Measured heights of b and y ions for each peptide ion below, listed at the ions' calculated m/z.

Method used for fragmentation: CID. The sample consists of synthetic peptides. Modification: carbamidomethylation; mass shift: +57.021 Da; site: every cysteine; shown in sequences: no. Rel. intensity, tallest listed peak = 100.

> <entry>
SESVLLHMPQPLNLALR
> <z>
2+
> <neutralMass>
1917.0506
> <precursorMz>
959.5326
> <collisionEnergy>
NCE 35
pic 288.203 / 1 [y2]
pic 304.114 / 1 [b3]
pic 359.240 / 1 [y3]
pic 403.182 / 1 [b4]
pic 462.785 / 1 [y8^2+]
pic 472.324 / 1 [y4]
pic 497.755 / 1 [b9^2+]
pic 511.311 / 1 [y9^2+]
pic 516.266 / 1 [b5]
pic 576.832 / 1 [y10^2+]
pic 586.367 / 2 [y5]
pic 610.311 / 1 [b11^2+]
pic 629.350 / 2 [b6]
pic 645.361 / 4 [y11^2+]
pic 699.451 / 1 [y6]
pic 701.903 / 2 [y12^2+]
pic 758.445 / 3 [y13^2+]
pic 766.409 / 18 [b7]
pic 780.416 / 1 [b14^2+]
pic 796.504 / 9 [y7]
pic 807.979 / 1 [y14^2+]
pic 815.935 / 1 [b15^2+]
pic 851.495 / 6 [y15^2+]
pic 872.477 / 1 [b16^2+]
pic 897.450 / 45 [b8]
pic 924.562 / 2 [y8]
pic 994.503 / 1 [b9]
pic 1021.615 / 100 [y9]
pic 1122.561 / 5 [b10]
pic 1152.656 / 41 [y10]
pic 1289.715 / 35 [y11]
pic 1332.698 / 1 [b12]
pic 1402.799 / 9 [y12]
pic 1446.741 / 2 [b13]
pic 1515.883 / 2 [y13]
pic 1559.825 / 2 [b14]
pic 1614.951 / 1 [y14]
pic 1630.862 / 1 [b15]
pic 1743.946 / 3 [b16]
$$$$

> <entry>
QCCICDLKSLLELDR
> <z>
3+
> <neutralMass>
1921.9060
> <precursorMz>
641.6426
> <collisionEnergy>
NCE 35
pic 175.119 / 1 [y1]
pic 289.096 / 4 [b2]
pic 290.146 / 5 [y2]
pic 323.182 / 3 [y5^2+]
pic 379.724 / 2 [y6^2+]
pic 403.230 / 23 [y3]
pic 423.240 / 4 [y7^2+]
pic 449.127 / 1 [b3]
pic 487.287 / 16 [y8^2+]
pic 532.273 / 48 [y4]
pic 539.728 / 2 [b8^2+]
pic 543.830 / 100 [y9^2+]
pic 562.211 / 3 [b4]
pic 601.343 / 19 [y10^2+]
pic 639.786 / 1 [b10^2+]
pic 645.357 / 13 [y5]
pic 681.358 / 83 [y11^2+]
pic 696.328 / 3 [b11^2+]
pic 722.242 / 1 [b5]
pic 737.900 / 28 [y12^2+]
pic 758.441 / 15 [y6]
pic 760.849 / 3 [b12^2+]
pic 817.391 / 1 [b13^2+]
pic 817.916 / 48 [y13^2+]
pic 837.269 / 9 [b6]
pic 845.473 / 43 [y7]
pic 874.904 / 5 [b14^2+]
pic 897.931 / 6 [y14^2+]
pic 950.353 / 7 [b7]
pic 973.568 / 3 [y8]
pic 1078.448 / 1 [b8]
pic 1086.652 / 1 [y9]
pic 1165.480 / 1 [b9]
$$$$

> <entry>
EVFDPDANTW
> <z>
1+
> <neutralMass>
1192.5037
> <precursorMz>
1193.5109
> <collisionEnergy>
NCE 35
pic 376.187 / 1 [b3]
pic 420.188 / 2 [y3]
pic 491.214 / 5 [b4]
pic 491.225 / 5 [y4]
pic 588.266 / 2 [b5]
pic 606.252 / 1 [y5]
pic 703.293 / 100 [b6]
pic 703.305 / 100 [y6]
pic 774.330 / 50 [b7]
pic 818.332 / 35 [y7]
pic 888.373 / 57 [b8]
pic 965.400 / 35 [y8]
pic 989.421 / 90 [b9]
pic 1064.468 / 1 [y9]
$$$$

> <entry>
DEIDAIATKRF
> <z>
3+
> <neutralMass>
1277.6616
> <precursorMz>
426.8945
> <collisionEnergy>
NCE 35
pic 166.086 / 1 [y1]
pic 225.645 / 1 [y3^2+]
pic 245.077 / 22 [b2]
pic 276.169 / 1 [y4^2+]
pic 311.687 / 6 [y5^2+]
pic 322.187 / 1 [y2]
pic 358.161 / 2 [b3]
pic 368.229 / 1 [y6^2+]
pic 403.748 / 7 [y7^2+]
pic 450.282 / 1 [y3]
pic 461.261 / 38 [y8^2+]
pic 473.188 / 1 [b4]
pic 479.248 / 1 [b9^2+]
pic 517.803 / 100 [y9^2+]
pic 544.225 / 1 [b5]
pic 551.330 / 1 [y4]
pic 557.299 / 1 [b10^2+]
pic 582.325 / 2 [y10^2+]
pic 622.367 / 1 [y5]
pic 657.309 / 1 [b6]
pic 728.346 / 1 [b7]
pic 735.451 / 1 [y6]
pic 806.488 / 1 [y7]
pic 829.394 / 1 [b8]
pic 921.515 / 1 [y8]
pic 957.489 / 1 [b9]
$$$$

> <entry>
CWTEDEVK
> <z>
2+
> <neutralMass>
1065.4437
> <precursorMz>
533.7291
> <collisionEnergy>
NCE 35
pic 245.629 / 1 [y4^2+]
pic 246.181 / 12 [y2]
pic 310.150 / 1 [y5^2+]
pic 347.117 / 27 [b2]
pic 360.674 / 2 [y6^2+]
pic 375.224 / 6 [y3]
pic 448.165 / 7 [b3]
pic 453.714 / 1 [y7^2+]
pic 490.251 / 10 [y4]
pic 577.208 / 1 [b4]
pic 619.293 / 17 [y5]
pic 692.234 / 6 [b5]
pic 720.341 / 100 [y6]
pic 821.277 / 8 [b6]
pic 906.420 / 3 [y7]
pic 920.345 / 6 [b7]
$$$$

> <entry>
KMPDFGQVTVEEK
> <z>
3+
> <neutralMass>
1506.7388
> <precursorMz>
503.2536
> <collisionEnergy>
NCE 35
pic 147.113 / 1 [y1]
pic 203.103 / 1 [y3^2+]
pic 236.615 / 1 [b4^2+]
pic 252.637 / 1 [y4^2+]
pic 260.143 / 12 [b2]
pic 276.155 / 7 [y2]
pic 303.161 / 17 [y5^2+]
pic 310.149 / 1 [b5^2+]
pic 338.660 / 11 [b6^2+]
pic 352.695 / 21 [y6^2+]
pic 357.195 / 2 [b3]
pic 402.689 / 39 [b7^2+]
pic 405.198 / 12 [y3]
pic 416.724 / 8 [y7^2+]
pic 445.235 / 5 [y8^2+]
pic 452.223 / 100 [b8^2+]
pic 472.222 / 5 [b4]
pic 504.266 / 1 [y4]
pic 518.769 / 2 [y9^2+]
pic 552.281 / 6 [b10^2+]
pic 576.283 / 1 [y10^2+]
pic 605.314 / 92 [y5]
pic 616.803 / 5 [b11^2+]
pic 619.291 / 8 [b5]
pic 624.809 / 18 [y11^2+]
pic 676.312 / 11 [b6]
pic 681.324 / 13 [b12^2+]
pic 690.329 / 2 [y12^2+]
pic 704.383 / 50 [y6]
pic 804.371 / 26 [b7]
pic 832.441 / 2 [y7]
pic 889.463 / 1 [y8]
pic 903.439 / 8 [b8]
pic 1004.487 / 1 [b9]
pic 1103.555 / 1 [b10]
pic 1151.558 / 1 [y10]
$$$$

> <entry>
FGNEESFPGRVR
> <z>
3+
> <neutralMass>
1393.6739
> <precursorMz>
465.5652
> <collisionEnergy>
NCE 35
pic 175.119 / 2 [y1]
pic 205.097 / 16 [b2]
pic 244.159 / 4 [y4^2+]
pic 274.187 / 1 [y2]
pic 292.685 / 14 [y5^2+]
pic 319.140 / 6 [b3]
pic 366.219 / 11 [y6^2+]
pic 409.735 / 50 [y7^2+]
pic 430.288 / 4 [y3]
pic 448.183 / 23 [b4]
pic 474.257 / 33 [y8^2+]
pic 487.310 / 1 [y4]
pic 538.778 / 35 [y9^2+]
pic 561.254 / 3 [b10^2+]
pic 577.225 / 5 [b5]
pic 584.363 / 4 [y5]
pic 595.799 / 87 [y10^2+]
pic 624.310 / 100 [y11^2+]
pic 664.257 / 1 [b6]
pic 731.431 / 1 [y6]
pic 811.326 / 1 [b7]
pic 818.463 / 1 [y7]
pic 908.378 / 1 [b8]
pic 947.506 / 1 [y8]
$$$$

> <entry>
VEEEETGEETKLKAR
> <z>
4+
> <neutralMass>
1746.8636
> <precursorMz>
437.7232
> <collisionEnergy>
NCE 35
pic 175.119 / 1 [y1]
pic 229.118 / 12 [b2]
pic 239.497 / 1 [y6^3+]
pic 244.171 / 1 [y4^2+]
pic 246.156 / 1 [y2]
pic 308.219 / 1 [y5^2+]
pic 325.526 / 1 [y8^3+]
pic 344.533 / 12 [y9^3+]
pic 358.161 / 2 [b3]
pic 358.742 / 9 [y6^2+]
pic 374.251 / 1 [y3]
pic 378.216 / 28 [y10^3+]
pic 421.230 / 3 [y11^3+]
pic 423.264 / 11 [y7^2+]
pic 464.244 / 2 [y12^3+]
pic 487.335 / 11 [y4]
pic 487.785 / 11 [y8^2+]
pic 501.579 / 100 [b13^3+]
pic 507.258 / 43 [y13^3+]
pic 516.296 / 28 [y9^2+]
pic 525.258 / 1 [b14^3+]
pic 550.272 / 26 [y14^3+]
pic 566.820 / 12 [y10^2+]
pic 615.430 / 1 [y5]
pic 616.246 / 6 [b5]
pic 631.275 / 6 [b11^2+]
pic 631.341 / 6 [y11^2+]
pic 695.862 / 1 [y12^2+]
pic 716.478 / 1 [y6]
pic 717.294 / 1 [b6]
pic 760.384 / 1 [y13^2+]
pic 774.315 / 1 [b7]
pic 787.383 / 1 [b14^2+]
pic 845.520 / 1 [y7]
pic 903.358 / 1 [b8]
pic 1032.400 / 1 [b9]
$$$$

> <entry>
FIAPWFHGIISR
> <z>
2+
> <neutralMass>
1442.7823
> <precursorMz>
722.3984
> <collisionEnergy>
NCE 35
pic 261.160 / 4 [b2]
pic 262.151 / 1 [y2]
pic 332.197 / 3 [b3]
pic 341.703 / 1 [y6^2+]
pic 375.235 / 3 [y3]
pic 415.238 / 1 [y7^2+]
pic 429.250 / 1 [b4]
pic 450.232 / 1 [b7^2+]
pic 488.319 / 2 [y4]
pic 508.277 / 18 [y8^2+]
pic 535.285 / 1 [b9^2+]
pic 545.341 / 10 [y5]
pic 556.804 / 100 [y9^2+]
pic 592.322 / 60 [y10^2+]
pic 615.329 / 3 [b5]
pic 635.343 / 1 [b11^2+]
pic 648.864 / 2 [y11^2+]
pic 682.399 / 13 [y6]
pic 762.397 / 3 [b6]
pic 829.468 / 11 [y7]
pic 899.456 / 5 [b7]
pic 956.478 / 1 [b8]
pic 1015.547 / 4 [y8]
pic 1069.562 / 3 [b9]
pic 1112.600 / 24 [y9]
pic 1182.646 / 1 [b10]
pic 1183.637 / 7 [y10]
pic 1269.678 / 1 [b11]
pic 1296.721 / 1 [y11]
$$$$

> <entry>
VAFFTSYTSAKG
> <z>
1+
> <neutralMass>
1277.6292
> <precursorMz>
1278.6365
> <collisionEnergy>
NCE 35
pic 463.251 / 57 [y5]
pic 465.250 / 16 [b4]
pic 566.297 / 11 [b5]
pic 626.314 / 68 [y6]
pic 653.329 / 18 [b6]
pic 713.346 / 79 [y7]
pic 814.394 / 75 [y8]
pic 816.393 / 39 [b7]
pic 917.440 / 40 [b8]
pic 961.463 / 60 [y9]
pic 1004.472 / 21 [b9]
pic 1075.510 / 81 [b10]
pic 1108.531 / 100 [y10]
pic 1179.568 / 12 [y11]
pic 1203.604 / 54 [b11]
$$$$

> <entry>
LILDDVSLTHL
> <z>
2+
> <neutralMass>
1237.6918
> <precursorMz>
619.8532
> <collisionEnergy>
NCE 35
pic 227.175 / 24 [b2]
pic 269.161 / 4 [y2]
pic 335.200 / 1 [y6^2+]
pic 340.259 / 6 [b3]
pic 370.208 / 7 [y3]
pic 450.227 / 1 [y8^2+]
pic 455.286 / 5 [b4]
pic 483.293 / 10 [y4]
pic 506.769 / 13 [y9^2+]
pic 554.306 / 22 [b10^2+]
pic 563.311 / 4 [y10^2+]
pic 570.313 / 36 [b5]
pic 570.325 / 36 [y5]
pic 669.382 / 20 [b6]
pic 669.393 / 20 [y6]
pic 756.414 / 5 [b7]
pic 784.420 / 11 [y7]
pic 869.498 / 3 [b8]
pic 899.447 / 30 [y8]
pic 970.546 / 3 [b9]
pic 1012.531 / 100 [y9]
pic 1107.604 / 1 [b10]
pic 1125.615 / 2 [y10]
$$$$

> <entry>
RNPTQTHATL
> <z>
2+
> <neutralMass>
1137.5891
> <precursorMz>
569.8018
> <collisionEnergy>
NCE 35
pic 233.150 / 2 [y2]
pic 271.151 / 3 [b2]
pic 304.187 / 1 [y3]
pic 349.683 / 1 [b6^2+]
pic 368.204 / 1 [b3]
pic 418.212 / 66 [b7^2+]
pic 441.246 / 5 [y4]
pic 453.731 / 100 [b8^2+]
pic 469.252 / 3 [b4]
pic 491.751 / 1 [y9^2+]
pic 504.254 / 90 [b9^2+]
pic 542.293 / 5 [y5]
pic 597.310 / 11 [b5]
pic 670.352 / 2 [y6]
pic 698.358 / 18 [b6]
pic 771.400 / 1 [y7]
pic 835.417 / 12 [b7]
pic 868.452 / 3 [y8]
pic 906.454 / 4 [b8]
pic 982.495 / 1 [y9]
pic 1007.502 / 1 [b9]
$$$$